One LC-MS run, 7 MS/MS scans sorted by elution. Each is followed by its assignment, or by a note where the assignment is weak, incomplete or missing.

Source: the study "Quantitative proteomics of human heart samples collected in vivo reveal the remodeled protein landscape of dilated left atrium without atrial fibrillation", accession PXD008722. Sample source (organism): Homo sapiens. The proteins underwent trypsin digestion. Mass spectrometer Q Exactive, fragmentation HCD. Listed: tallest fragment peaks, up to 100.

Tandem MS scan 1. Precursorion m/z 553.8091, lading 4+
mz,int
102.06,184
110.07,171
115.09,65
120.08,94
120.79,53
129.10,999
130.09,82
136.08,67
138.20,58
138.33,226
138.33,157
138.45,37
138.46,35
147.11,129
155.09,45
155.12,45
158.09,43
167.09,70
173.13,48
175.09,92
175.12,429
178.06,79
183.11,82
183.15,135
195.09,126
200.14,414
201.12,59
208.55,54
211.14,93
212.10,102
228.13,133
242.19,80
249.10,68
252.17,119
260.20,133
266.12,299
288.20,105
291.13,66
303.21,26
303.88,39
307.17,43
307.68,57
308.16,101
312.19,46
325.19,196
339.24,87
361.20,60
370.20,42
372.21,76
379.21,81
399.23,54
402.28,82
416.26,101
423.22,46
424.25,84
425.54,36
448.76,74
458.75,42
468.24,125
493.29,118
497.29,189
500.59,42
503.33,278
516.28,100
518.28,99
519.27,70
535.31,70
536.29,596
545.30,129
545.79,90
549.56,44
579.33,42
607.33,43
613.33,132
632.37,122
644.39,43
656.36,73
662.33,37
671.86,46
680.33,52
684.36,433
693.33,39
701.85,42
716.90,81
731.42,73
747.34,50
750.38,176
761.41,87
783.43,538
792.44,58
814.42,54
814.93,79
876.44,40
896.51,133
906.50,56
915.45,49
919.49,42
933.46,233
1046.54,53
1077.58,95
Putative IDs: no confident match

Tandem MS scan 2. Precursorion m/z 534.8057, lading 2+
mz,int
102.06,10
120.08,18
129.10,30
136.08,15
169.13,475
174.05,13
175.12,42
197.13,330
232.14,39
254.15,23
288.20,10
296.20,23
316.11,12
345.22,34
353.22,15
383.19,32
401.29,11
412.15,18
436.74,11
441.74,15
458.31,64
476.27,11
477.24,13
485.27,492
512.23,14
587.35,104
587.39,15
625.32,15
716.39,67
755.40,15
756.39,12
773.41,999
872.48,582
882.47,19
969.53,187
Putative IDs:
1) (ac)-TQLPELGLR (leaning, 80%)
Fragment assignments:
mz,ion
175.12,y1
288.20,y2
345.22,y3
458.31,y4
587.35,y5
102.06,imm(E)

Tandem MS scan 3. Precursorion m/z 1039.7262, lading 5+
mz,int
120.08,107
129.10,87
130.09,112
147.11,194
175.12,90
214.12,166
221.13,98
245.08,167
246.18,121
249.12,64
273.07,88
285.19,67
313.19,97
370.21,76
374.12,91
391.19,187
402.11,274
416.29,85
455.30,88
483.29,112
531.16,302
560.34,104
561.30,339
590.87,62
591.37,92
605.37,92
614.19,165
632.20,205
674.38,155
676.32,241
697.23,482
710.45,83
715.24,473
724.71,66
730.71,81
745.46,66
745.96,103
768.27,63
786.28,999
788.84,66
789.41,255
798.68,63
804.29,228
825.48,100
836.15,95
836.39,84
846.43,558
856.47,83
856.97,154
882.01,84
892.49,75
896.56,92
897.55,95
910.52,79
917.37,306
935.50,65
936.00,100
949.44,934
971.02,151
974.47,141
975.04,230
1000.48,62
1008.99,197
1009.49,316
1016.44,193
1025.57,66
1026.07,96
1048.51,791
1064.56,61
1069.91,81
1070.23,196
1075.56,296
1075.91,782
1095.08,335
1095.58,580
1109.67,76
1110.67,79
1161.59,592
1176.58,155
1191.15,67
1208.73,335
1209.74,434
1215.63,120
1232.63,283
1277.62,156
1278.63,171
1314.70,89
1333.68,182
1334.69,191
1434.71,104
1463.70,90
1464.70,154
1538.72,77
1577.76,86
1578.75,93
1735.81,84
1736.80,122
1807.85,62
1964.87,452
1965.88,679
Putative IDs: no reliable match

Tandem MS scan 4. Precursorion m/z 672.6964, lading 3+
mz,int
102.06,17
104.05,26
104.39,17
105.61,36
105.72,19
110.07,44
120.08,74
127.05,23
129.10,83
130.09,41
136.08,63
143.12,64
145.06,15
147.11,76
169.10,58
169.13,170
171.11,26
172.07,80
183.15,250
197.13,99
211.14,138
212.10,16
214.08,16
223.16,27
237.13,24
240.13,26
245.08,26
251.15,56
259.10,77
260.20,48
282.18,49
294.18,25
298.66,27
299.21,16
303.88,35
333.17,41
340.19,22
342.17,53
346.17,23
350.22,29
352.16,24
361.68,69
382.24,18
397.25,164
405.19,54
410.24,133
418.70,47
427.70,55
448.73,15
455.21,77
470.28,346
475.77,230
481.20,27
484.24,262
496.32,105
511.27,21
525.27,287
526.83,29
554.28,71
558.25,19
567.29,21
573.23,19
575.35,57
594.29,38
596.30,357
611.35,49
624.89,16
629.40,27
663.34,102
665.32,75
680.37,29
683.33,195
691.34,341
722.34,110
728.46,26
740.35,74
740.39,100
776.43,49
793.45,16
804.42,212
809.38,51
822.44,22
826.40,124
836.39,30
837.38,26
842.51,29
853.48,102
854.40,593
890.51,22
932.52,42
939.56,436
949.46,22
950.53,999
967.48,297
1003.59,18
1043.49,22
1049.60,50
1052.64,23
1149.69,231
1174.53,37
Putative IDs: no peptide assigned

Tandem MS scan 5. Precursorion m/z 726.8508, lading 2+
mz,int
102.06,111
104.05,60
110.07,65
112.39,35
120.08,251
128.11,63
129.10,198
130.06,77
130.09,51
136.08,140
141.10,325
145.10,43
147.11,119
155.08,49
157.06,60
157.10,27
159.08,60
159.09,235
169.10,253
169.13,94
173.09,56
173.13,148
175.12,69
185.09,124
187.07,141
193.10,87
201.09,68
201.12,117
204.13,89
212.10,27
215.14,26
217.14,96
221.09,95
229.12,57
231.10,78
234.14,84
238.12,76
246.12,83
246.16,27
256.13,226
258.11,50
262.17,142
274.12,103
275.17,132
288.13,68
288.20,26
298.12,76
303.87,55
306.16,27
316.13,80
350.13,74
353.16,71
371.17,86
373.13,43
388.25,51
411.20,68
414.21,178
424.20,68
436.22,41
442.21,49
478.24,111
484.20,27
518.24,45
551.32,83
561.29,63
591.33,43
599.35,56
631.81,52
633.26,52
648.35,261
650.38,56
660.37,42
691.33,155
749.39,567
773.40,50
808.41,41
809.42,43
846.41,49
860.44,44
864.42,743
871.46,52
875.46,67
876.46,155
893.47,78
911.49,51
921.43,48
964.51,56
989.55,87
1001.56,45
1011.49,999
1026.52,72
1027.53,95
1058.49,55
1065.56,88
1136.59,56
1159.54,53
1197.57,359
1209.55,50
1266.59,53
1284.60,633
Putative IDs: no confident match

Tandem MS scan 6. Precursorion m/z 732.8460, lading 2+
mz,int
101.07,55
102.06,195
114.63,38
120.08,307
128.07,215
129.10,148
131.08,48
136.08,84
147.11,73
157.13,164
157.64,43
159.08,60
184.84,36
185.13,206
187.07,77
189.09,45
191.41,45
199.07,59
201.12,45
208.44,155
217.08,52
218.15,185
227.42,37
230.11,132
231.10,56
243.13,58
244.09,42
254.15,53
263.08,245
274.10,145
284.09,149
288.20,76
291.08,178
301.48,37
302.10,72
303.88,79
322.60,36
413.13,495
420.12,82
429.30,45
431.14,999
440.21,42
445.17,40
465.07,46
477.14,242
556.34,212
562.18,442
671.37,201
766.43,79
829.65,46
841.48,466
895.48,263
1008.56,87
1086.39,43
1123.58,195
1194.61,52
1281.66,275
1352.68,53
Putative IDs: no peptide assigned

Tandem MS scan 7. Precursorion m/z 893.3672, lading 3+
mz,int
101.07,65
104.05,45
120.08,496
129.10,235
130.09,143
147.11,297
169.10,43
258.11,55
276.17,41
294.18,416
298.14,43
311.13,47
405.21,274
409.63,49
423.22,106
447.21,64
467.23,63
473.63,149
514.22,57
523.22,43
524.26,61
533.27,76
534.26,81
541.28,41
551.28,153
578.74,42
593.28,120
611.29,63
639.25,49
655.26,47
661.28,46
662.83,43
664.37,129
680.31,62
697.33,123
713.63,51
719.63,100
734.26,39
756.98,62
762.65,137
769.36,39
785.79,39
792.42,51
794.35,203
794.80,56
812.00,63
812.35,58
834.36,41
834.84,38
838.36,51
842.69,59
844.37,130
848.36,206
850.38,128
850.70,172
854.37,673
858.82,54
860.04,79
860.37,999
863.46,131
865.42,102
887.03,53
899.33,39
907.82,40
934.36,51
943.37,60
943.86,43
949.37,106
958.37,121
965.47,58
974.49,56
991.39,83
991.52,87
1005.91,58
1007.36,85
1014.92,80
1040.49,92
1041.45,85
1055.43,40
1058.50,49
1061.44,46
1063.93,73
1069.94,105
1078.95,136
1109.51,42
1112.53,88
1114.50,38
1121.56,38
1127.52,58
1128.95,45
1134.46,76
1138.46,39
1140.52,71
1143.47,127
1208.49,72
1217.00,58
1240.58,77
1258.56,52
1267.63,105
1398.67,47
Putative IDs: unidentified